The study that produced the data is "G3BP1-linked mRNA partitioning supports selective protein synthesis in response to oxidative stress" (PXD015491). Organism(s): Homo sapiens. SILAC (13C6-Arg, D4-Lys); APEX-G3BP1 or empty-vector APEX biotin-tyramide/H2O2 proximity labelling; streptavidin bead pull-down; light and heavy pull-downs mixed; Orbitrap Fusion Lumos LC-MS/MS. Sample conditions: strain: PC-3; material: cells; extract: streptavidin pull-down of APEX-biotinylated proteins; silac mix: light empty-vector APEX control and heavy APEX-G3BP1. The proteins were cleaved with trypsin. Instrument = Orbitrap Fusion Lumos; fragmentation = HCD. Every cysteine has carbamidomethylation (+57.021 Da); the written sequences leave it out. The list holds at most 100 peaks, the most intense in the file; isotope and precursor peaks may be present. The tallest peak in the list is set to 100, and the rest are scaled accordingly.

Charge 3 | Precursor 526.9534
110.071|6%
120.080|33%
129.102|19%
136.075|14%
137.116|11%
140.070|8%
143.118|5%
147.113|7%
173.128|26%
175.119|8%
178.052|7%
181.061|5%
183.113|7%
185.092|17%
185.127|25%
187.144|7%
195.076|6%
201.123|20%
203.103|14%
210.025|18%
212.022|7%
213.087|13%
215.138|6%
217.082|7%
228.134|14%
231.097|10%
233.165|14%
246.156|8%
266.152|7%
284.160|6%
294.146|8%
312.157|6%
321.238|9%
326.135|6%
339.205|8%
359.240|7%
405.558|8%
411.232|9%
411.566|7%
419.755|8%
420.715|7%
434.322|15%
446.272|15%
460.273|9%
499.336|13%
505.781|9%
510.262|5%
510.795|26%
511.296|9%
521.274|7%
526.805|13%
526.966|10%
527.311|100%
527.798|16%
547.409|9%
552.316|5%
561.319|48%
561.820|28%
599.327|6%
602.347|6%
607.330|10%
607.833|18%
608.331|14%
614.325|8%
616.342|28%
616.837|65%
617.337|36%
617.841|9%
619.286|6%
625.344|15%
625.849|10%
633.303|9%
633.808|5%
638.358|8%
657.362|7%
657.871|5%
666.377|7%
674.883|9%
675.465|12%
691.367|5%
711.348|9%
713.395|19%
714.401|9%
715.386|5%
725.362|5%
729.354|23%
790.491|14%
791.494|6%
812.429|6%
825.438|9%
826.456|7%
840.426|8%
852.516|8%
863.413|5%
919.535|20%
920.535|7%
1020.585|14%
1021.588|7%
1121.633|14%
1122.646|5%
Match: ETVQTTEDQILK(+8.01)R(+10.01)
Chance of being right: 99%
Monoisotopic mass: 1577.8380 Da
Mass error: +0.3 ppm
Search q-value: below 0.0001
Protein match: Vinculin (VCL, P18206)
Protein's organism: Homo sapiens
Measured neutral mass: 1577.838 Da
Assignments:
  616.837 y10-NH3^2+
  561.319 y9^2+
  617.337 y10-NH3^2+ M+1
  616.342 y10-H2O^2+
  561.820 y9^2+ M+1
  510.795 y8^2+
  185.127 y1
  919.535 y7
  434.322 y3
  625.344 y10^2+
  203.103 a2
  1121.633 y9
  790.491 y6
  1020.585 y8
  213.087 b2-H2O
  675.465 y5
  231.097 b2
  625.849 y10^2+ M+1
  511.296 y8^2+ M+1
  321.238 y2
  617.841 y10-NH3^2+ M+2
  674.883 y11^2+
  460.273 y7^2+
  547.409 y4
  1021.588 y8 M+1
  920.535 y7 M+1
  521.274 prec-NH3^3+
  791.494 y6 M+1
  312.157 b3-H2O
  552.316 y9-H2O^2+